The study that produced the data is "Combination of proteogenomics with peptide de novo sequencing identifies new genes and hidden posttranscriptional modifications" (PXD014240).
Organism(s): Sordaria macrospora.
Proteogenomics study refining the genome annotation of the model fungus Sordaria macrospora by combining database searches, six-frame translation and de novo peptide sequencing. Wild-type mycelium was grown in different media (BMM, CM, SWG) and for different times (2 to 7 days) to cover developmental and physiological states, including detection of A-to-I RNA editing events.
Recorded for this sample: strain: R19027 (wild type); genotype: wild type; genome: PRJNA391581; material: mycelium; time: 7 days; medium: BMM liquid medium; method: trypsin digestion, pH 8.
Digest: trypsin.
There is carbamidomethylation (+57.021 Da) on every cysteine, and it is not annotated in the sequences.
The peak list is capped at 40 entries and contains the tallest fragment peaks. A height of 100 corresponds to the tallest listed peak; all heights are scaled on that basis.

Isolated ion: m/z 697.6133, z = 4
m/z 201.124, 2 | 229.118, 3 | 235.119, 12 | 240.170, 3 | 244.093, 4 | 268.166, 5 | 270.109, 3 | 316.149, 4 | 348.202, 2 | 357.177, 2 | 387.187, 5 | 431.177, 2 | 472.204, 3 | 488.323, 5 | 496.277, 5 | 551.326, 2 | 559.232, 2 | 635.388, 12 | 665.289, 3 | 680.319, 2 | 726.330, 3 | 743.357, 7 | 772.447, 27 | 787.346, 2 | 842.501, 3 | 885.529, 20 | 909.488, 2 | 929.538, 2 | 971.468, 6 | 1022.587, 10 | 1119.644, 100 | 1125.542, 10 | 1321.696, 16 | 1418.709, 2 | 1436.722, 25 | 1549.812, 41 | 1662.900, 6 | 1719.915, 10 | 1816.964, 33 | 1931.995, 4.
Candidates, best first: {"AISDLNELDPGILDSDPHLHFSLLR": "high, 99%"}
Chemical formula: C124H195N33O40
Calculated mass: 2786.4239 Da
Bonds covered: 15 of 24
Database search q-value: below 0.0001
Protein's organism: Sordaria macrospora
What each peak is:
201.12  internal IS
229.12  internal DL
235.12  internal PH
244.09  internal NE
268.17  internal PGI
270.11  internal DPG
316.15  internal ISD
348.20  internal PHL
357.18  internal LNE
387.19  b4
431.18  internal LDSD
472.20  internal DLNE
488.32  y4
496.28  internal PGILD
635.39  y5
726.33  b7-NH3
743.36  b7
772.45  y6
885.53  y7
971.47  b9
1022.59  y8
1119.64  y9
1125.54  b11
1321.70  y11
1418.71  y12-H2O
1436.72  y12
1549.81  y13
1662.90  y14
1719.92  y15
1816.96  y16
1932.00  y17